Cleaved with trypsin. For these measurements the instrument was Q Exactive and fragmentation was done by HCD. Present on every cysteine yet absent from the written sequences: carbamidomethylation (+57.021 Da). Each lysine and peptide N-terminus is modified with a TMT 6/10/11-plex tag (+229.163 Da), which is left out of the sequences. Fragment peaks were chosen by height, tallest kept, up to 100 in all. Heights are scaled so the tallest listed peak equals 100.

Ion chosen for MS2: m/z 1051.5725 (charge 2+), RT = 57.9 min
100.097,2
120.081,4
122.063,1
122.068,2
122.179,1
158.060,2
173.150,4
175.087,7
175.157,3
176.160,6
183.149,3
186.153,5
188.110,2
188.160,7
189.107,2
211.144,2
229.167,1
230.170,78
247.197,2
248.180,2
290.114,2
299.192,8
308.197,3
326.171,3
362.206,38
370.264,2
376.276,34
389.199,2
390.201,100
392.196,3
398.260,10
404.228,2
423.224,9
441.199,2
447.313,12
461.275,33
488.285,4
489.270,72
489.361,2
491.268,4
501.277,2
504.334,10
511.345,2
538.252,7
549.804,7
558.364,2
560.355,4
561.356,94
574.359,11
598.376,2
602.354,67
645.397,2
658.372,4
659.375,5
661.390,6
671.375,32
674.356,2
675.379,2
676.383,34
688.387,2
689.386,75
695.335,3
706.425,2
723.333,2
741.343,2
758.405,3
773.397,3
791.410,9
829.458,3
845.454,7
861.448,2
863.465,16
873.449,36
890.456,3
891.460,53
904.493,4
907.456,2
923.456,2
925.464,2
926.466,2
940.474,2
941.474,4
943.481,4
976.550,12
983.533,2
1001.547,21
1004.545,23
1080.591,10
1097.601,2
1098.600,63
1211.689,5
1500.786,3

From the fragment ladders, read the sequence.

With a charge of 2+, the precursor at m/z 1051.5725 amounts to 2101.130 Da as a neutral molecule.

Series: y; read from: C-terminus; start: water plus a proton (19.018):
y1 376.276: +357.258 = K(+229.16)
y2 447.313: +71.037 = A
y3 504.334: +57.021 = G
y4 561.356: +57.022 = G
y5 676.383: +115.027 = D
y6 791.410: +115.027 = D
y7 904.493: +113.083 = L/I
y8 1001.547: +97.054 = P
y9 1098.600: +97.053 = P
y10 1211.689: +113.089 = L/I
y? 1500.786: +289.097 = a stretch that the mass alone does not identify
Step from the final y ion to the whole peptide (MH+): 601.35 = a stretch that the mass alone does not identify

Series: b; read from: N-terminus; start: a proton (1.007):
b1 390.201: +389.194 = C(+57.02) with the terminal +229.16
b2 489.270: +99.069 = V
b3 602.354: +113.084 = L/I
b4 689.386: +87.032 = S
b? 891.460: +202.074 = tentatively A + M, or D + S, order unknown
b? 1004.545: +113.085 = L/I

That gives CVLS<202.074>LPPLDDGGAK; these steps do not settle the rest. Any L could be I.

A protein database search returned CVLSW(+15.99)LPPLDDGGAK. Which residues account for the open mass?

202.074 = W(+15.99) (calculated 202.074)
Its calculated mass is 2101.128 Da, and the precursor gives 2101.130.

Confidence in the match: probable, 90%
Annotation: {"internal-LP-CO": 183.15, "internal-LP": 211.14, "whole tag": 230.17, "internal-SW(+15.99)": 290.11, "internal-LPP": 308.20, "internal-PLD": 326.17, "a1": 362.21, "y1": 376.28, "b1": 390.20, "internal-PPLD": 423.22, "internal-PLDD": 441.20, "y2": 447.31, "a2": 461.28, "b2": 489.27, "y8^2": 501.28, "y3": 504.33, "internal-PPLDD": 538.25, "y9^2": 549.80, "y4": 561.36, "a3": 574.36, "b3": 602.35, "y5-H2O": 658.37, "a4": 661.39, "b4-H2O": 671.38, "y5": 676.38, "b4": 689.39, "y6-H2O": 773.40, "y6": 791.41, "a5": 863.47, "b5-H2O": 873.45, "b5": 891.46, "y7": 904.49, "a6": 976.55, "y8-H2O": 983.53, "y8": 1001.55, "b6": 1004.55, "y9-H2O": 1080.59, "y9": 1098.60, "y10": 1211.69, "y12": 1500.79}